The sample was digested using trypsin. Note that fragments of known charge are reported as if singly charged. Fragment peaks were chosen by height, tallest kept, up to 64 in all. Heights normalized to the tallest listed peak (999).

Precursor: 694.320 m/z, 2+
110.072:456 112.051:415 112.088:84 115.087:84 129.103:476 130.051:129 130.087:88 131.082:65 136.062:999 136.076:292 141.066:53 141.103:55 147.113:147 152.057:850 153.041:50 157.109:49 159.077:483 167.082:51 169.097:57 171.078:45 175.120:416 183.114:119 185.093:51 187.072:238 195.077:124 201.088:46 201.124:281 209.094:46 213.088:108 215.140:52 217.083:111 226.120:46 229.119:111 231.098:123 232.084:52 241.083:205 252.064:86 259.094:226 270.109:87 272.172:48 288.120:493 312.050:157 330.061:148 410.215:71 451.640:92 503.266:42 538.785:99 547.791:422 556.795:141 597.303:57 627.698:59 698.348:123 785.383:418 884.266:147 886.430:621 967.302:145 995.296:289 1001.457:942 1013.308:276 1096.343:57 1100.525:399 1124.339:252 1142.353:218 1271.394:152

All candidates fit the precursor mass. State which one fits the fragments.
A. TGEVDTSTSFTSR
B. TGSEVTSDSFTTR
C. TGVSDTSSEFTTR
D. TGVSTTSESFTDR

A, that is, TGEVDTSTSFTSR. Matching b and y ions: 9 for A, 2 for B, 2 for C and 2 for D.

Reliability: 99%
Interpreted peaks: 112.088 [Imm-R-NH3]; 131.082 [a2]; 141.066 [b2-H2O]; 157.109 [y1-H2O]; 159.077 [b2]; 175.120 [y1]; 270.109 [b3-H2O]; 288.120 [b3]; 597.303 [y5]; 698.348 [y6]; 785.383 [y7]; 886.430 [y8]; 1001.457 [y9]; 1100.525 [y10]